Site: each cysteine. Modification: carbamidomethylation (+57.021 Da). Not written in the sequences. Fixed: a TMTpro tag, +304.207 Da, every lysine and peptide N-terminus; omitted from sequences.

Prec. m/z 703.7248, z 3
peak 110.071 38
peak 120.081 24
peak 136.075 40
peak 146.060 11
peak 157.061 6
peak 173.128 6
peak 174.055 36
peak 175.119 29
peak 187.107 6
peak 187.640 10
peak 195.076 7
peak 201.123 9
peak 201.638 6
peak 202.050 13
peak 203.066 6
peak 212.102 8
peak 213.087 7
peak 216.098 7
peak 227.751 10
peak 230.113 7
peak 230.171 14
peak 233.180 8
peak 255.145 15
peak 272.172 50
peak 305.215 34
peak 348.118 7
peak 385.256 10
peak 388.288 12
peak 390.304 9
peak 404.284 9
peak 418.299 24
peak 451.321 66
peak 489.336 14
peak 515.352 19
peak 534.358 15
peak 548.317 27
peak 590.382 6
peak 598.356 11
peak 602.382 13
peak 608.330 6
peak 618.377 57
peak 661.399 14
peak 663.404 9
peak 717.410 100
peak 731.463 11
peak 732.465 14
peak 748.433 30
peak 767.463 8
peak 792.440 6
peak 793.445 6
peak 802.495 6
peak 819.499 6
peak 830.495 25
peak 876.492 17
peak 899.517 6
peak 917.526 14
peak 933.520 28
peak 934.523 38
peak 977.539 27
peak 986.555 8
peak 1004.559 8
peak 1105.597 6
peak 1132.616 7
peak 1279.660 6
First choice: PLSDISSQTQSIYIPR
Conf.: confident, 99%
Monoisotopic mass: 2108.1438 Da
Intensity explained: 50%
Bond coverage: 14 of 15
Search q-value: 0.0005
Observed mass: 2108.153 Da
Order not fixed by the main ion series: P1-L2
Peak identities:
peak 110.071 38 ?
peak 120.081 24 ?
peak 136.075 40 imm Y
peak 146.060 11 ?
peak 157.061 6 ?
peak 173.128 6 internal LS-CO
peak 174.055 36 ?
peak 175.119 29 y1
peak 187.107 6 ?
peak 187.640 10 ?
peak 195.076 7 ?
peak 201.123 9 internal LS
peak 201.638 6 ?
peak 202.050 13 ?
peak 203.066 6 internal SD
peak 212.102 8 internal QT-H2O
peak 213.087 7 ?
peak 216.098 7 internal SQ
peak 227.751 10 ?
peak 230.113 7 internal QT
peak 230.171 14 ?
peak 233.180 8 ?
peak 255.145 15 y2-NH3
peak 272.172 50 y2
peak 305.215 34 tag ion
peak 348.118 7 ?
peak 385.256 10 y3
peak 388.288 12 ?
peak 390.304 9 ?
peak 404.284 9 ?
peak 418.299 24 ?
peak 451.321 66 ?
peak 489.336 14 ?
peak 515.352 19 b2
peak 534.358 15 ?
peak 548.317 27 y4
peak 590.382 6 ?
peak 598.356 11 ?
peak 602.382 13 b3
peak 608.330 6 ?
peak 618.377 57 ?
peak 661.399 14 y5
peak 663.404 9 ?
peak 717.410 100 b4
peak 731.463 11 ?
peak 732.465 14 ?
peak 748.433 30 y6
peak 767.463 8 ?
peak 792.440 6 ?
peak 793.445 6 ?
peak 802.495 6 a5
peak 819.499 6 ?
peak 830.495 25 b5
peak 876.492 17 y7
peak 899.517 6 b6-H2O
peak 917.526 14 b6
peak 933.520 28 ?
peak 934.523 38 ?
peak 977.539 27 y8
peak 986.555 8 b7-H2O
peak 1004.559 8 b7
peak 1105.597 6 y9
peak 1132.616 7 b8
peak 1279.660 6 y11

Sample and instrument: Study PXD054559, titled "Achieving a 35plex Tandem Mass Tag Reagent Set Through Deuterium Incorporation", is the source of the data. The material is from Homo sapiens. Sample details: material: cells. Cleaved with trypsin. The fragmentation method was HCD.